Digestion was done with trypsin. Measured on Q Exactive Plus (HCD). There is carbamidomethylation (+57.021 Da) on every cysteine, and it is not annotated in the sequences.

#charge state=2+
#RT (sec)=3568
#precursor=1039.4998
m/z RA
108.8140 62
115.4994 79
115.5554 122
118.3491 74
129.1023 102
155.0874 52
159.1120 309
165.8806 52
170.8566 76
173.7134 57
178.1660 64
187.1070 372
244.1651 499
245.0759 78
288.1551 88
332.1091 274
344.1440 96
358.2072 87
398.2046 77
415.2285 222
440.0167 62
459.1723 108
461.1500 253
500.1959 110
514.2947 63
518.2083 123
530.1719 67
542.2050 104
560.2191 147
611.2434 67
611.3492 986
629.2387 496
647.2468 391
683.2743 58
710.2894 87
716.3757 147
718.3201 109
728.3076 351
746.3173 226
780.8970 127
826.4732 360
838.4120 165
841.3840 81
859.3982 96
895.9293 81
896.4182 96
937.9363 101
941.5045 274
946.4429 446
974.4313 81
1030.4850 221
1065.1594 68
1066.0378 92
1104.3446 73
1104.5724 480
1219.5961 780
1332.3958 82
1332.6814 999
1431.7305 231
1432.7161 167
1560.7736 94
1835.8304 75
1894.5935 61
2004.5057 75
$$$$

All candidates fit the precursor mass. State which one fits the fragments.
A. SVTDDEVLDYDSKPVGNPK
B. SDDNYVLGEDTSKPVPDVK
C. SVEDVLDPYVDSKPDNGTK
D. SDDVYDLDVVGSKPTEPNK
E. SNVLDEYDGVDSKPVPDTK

Result: A, SVTDDEVLDYDSKPVGNPK.

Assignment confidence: high, 99%
Annotation:
| m/z | ion |
|---|---|
| 129.1023 | y1-H2O |
| 159.1120 | a2 |
| 187.1070 | b2 |
| 244.1651 | y2 |
| 245.0759 | internal-DE |
| 288.1551 | b3 |
| 332.1091 | internal-TDD |
| 344.1440 | internal-DEV |
| 358.2072 | y3 |
| 398.2046 | y4-NH3 |
| 415.2285 | y4 |
| 459.1723 | internal-DDEV |
| 461.1500 | internal-TDDE |
| 500.1959 | b5-H2O |
| 514.2947 | y5 |
| 518.2083 | b5 |
| 611.3492 | y6 |
| 629.2387 | b6-H2O |
| 647.2468 | b6 |
| 716.3757 | y13++ |
| 718.3201 | a7 |
| 728.3076 | b7-H2O |
| 746.3173 | b7 |
| 780.8970 | y14++ |
| 826.4732 | y8 |
| 838.4120 | y15++ |
| 841.3840 | b8-H2O |
| 859.3982 | b8 |
| 895.9293 | y16++ |
| 937.9363 | y17-NH3++ |
| 941.5045 | y9 |
| 946.4429 | y17++ |
| 974.4313 | b9 |
| 1030.4850 | precursor-H2O++ |
| 1104.5724 | y10 |
| 1219.5961 | y11 |
| 1332.6814 | y12 |
| 1431.7305 | y13 |
| 1560.7736 | y14 |